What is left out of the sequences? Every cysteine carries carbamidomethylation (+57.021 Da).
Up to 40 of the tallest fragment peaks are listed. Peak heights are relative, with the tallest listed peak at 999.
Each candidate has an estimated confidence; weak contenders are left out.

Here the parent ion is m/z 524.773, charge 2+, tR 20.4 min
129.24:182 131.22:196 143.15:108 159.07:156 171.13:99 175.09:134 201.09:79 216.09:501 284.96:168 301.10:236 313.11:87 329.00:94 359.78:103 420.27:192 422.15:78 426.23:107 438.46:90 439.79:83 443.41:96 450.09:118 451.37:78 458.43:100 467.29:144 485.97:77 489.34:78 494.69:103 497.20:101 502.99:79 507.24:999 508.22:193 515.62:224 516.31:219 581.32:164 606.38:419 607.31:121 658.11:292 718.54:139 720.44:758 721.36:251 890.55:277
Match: SAGLNVSSSAR
Assignment confidence: 99%
Theoretical neutral mass: 1047.5309 Da
Share of listed intensity explained: 60%
Bonds covered: 7 of 10
From protein: 30S ribosomal protein S1 (rpsA, A0A1S1P200)
Taxon: Methylorubrum extorquens
Marked peaks: 131.22 a2, 159.07 b2, 175.09 y1, 216.09 b3, 420.27 y4, 426.23 b5-NH3, 489.34 y5-H2O, 507.24 y5, 508.22 y5 iso1, 515.62 precursor-H2O²⁺, 606.38 y6, 607.31 y6 iso1, 720.44 y7, 721.36 y7 iso1, 890.55 y9

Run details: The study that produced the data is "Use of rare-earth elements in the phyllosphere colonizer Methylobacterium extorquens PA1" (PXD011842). Source species: Methylorubrum extorquens PA1. Sample conditions: strain: PA1; material: bacterial cells. The protein sample was treated with trypsin for digestion. Measured on Orbitrap Fusion (HCD). Fragment m/z values are accurate only to about 0.5.